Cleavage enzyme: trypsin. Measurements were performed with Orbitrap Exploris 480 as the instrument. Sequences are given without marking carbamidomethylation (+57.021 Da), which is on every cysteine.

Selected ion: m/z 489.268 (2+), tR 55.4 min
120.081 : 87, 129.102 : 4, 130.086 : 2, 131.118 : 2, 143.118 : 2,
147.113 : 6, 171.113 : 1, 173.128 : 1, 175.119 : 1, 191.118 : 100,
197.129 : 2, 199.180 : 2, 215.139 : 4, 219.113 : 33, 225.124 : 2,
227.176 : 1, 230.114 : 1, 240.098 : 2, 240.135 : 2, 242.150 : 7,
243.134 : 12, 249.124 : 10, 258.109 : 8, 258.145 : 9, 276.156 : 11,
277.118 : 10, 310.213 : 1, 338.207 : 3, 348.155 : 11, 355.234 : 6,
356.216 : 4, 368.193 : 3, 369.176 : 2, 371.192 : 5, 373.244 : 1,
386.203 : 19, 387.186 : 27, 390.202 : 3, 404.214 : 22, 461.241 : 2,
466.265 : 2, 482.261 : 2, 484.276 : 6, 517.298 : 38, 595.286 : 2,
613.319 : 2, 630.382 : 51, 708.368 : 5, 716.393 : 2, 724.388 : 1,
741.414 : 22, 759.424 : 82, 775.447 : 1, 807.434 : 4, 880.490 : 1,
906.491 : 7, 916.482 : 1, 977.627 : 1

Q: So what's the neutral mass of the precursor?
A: The calculation (m/z − 1.00728) × 2 returns 976.521 Da.

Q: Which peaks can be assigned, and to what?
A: 120.08 [F immonium] | 129.10 [y1-H2O+] | 130.09 [y1-NH3+] | 147.11 [y1+] | 191.12 [a2+] | 199.18 [internal LI-CO] | 215.14 [internal EL-CO] | 219.11 [b2+] | 225.12 [internal EL-H2O] | 227.18 [internal LI] | 230.11 [internal QE-CO] | 240.10 [internal QE-H2O] | 242.15 [internal IQ] | 243.13 [internal EL] | 249.12 [internal FE-CO] | 258.11 [internal QE] | 258.15 [y2-H2O+] | 276.16 [y2+] | 277.12 [internal FE] | 338.21 [internal ELI-H2O] | 348.16 [b3+] | 355.23 [internal LIQ] | 356.22 [internal ELI] | 371.19 [internal IQE] | 386.20 [y3-H2O+] | 387.19 [y3-NH3+] | 390.20 [internal FEL] | 404.21 [y3+] | 461.24 [b4+] | 484.28 [internal ELIQ] | 517.30 [y4+] | 630.38 [y5+] | 741.41 [y6-H2O+] | 759.42 [y6+] | 906.49 [y7+]

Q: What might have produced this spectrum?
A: AFELIQEK
Reliability: almost certain
Competing matches: n/a

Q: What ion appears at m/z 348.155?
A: The signal at m/z 348.155 is annotated b3+: the first 3 residues (AFE), charge 1+.